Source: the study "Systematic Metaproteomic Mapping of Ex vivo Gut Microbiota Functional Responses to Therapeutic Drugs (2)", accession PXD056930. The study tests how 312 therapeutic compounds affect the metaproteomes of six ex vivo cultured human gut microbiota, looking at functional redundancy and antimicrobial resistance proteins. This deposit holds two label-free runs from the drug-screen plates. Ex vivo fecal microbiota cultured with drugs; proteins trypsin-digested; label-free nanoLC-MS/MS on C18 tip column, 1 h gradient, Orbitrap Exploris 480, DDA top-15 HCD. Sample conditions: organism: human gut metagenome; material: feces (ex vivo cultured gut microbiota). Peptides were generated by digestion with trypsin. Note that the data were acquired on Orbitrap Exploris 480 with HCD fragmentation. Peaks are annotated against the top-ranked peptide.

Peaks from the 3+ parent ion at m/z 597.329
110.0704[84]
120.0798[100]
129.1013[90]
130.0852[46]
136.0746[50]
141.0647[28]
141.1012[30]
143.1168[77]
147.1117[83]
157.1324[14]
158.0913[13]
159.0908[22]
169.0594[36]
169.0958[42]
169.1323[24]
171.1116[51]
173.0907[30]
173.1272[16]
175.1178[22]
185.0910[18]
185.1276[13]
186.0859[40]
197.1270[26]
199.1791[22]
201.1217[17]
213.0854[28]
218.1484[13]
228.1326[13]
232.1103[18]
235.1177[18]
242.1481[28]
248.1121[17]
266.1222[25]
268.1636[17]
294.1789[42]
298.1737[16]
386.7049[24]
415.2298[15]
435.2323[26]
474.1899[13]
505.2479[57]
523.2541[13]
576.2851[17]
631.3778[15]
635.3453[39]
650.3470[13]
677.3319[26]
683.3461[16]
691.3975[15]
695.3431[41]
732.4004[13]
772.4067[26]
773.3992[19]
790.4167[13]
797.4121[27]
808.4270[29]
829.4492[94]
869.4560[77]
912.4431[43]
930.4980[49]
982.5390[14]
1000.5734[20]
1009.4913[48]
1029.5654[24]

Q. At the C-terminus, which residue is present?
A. K (lysine).

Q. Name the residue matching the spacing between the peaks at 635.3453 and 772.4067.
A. Measured gap 137.0614 versus residue mass 137.0589: a match to histidine (H).

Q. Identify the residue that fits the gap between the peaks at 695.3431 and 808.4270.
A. It works out to 113.0839, which fits leucine or isoleucine (L/I) (residue mass 113.0841).

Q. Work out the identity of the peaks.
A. 147.1117 = y1 +K; 294.1789 = y2 +F; 635.3453 = y6; 772.4067 = y7 +H; 386.7049 = y7++; 869.4560 = y8 +P; 435.2323 = y8++; 982.5390 = y9 +L; 266.1222 = b3 +GAH; 523.2541 = b6 +TGV; 695.3431 = b8 +TA; 808.4270 = b9 +I; 129.1013 = y1-H2O; 130.0852 = y1-NH3; 248.1121 = b3-H2O; 505.2479 = b6-H2O; 677.3319 = b8-H2O; 790.4167 = b9-H2O; 683.3461 = b15-H2O++; 576.2851 = int PHGGNL; 110.0704 = Imm-H; 120.0798 = Imm-F

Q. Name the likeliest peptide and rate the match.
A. GAHTGVTAILPHGGNLFK, 99%
Likely interfering peptide: ANPDFNIEFK (2+), giving 186.0859 = b2; 650.3470 = y5; 797.4121 = y6; 912.4431 = y7; 1009.4913 = y8